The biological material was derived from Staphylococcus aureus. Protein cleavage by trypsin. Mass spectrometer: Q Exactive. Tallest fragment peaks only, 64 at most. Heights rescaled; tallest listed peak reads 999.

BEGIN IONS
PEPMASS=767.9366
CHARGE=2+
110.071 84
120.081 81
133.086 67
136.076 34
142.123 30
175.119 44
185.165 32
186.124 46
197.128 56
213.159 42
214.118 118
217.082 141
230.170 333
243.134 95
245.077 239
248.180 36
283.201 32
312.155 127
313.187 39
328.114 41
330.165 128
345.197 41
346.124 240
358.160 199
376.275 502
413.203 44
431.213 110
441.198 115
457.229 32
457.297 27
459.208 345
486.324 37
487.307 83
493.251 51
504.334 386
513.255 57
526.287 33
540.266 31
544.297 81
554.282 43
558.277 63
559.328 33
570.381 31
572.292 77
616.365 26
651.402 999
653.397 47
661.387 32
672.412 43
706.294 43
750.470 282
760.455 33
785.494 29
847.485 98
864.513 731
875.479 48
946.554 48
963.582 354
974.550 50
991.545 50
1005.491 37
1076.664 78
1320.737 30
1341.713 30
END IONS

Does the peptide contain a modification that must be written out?
Yes. Reportable: a TMT 6/10/11-plex tag on K11.

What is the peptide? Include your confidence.
LTDELVNVFQK[+229.1629]
Probability: 0.99

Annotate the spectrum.
y1	376.275
y2	504.334
y3	651.402
y4	750.470
y5	864.513
y6	963.582
y7	1076.664
y9	1320.737
b3	330.165
b4	459.208
b5	572.292
y2-H2O	486.324
y2-NH3	487.307
y5-NH3	847.485
y6-NH3	946.554
b2-H2O	197.128
b3-H2O	312.155
b4-H2O	441.198
b5-H2O	554.282
a4	431.213
a5	544.297
LV-CO internal	185.165
VN-CO internal	186.124
LV internal	213.159
VN internal	214.118
TD internal	217.082
EL internal	243.134
DE internal	245.077
VNV internal	313.187
TDE-H2O internal	328.114
TDE internal	346.124
DEL internal	358.160
DELV internal	457.229
immonium F	120.081
intact tag	230.170

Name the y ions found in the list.
y1, y2, y3, y4, y5, y6, y7 and y9.

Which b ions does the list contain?
b3, b4 and b5.